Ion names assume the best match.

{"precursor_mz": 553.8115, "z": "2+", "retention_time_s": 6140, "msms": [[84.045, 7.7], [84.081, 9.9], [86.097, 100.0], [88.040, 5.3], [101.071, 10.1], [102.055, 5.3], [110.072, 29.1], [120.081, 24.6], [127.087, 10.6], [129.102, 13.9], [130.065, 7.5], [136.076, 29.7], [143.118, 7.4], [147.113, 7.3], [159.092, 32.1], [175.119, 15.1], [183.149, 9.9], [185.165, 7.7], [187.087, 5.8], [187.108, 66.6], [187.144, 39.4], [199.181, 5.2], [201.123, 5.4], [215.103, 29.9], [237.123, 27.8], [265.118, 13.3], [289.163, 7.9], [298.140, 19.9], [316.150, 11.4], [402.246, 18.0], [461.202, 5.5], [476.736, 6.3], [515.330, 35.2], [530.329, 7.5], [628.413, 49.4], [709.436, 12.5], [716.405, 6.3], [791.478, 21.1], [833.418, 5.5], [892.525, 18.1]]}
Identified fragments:
ion	m/z
y1	175.12
y2	289.16
y3	402.25
y4	515.33
y5	628.41
y6	791.48
y7	892.53
b2	215.10
b3	316.15
b3-H2O	298.14
b4-H2O	461.20
a1	88.04
a2	187.11
int(VT)	201.12
int(TY-CO)	237.12
int(TY)	265.12
imm L/I	86.10
imm Y	136.08
Possible sequences:
1. DVTYLILNR (prob. 99%)
Mods: none | Intensity explained: 64% | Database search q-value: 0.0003 | Protein: Complement component c3-1 (C3, F8R8R0) | Residues: 485-493 | Neutral mass: 1105.608 Da | Residues whose order the peaks leave open: D1-V2

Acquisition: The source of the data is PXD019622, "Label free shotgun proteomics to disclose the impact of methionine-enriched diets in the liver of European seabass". Sample origin: Dicentrarchus labrax. Experimental condition: material: liver; time: 85 days of feeding. The proteins had been digested by trypsin. Instrument = Q Exactive.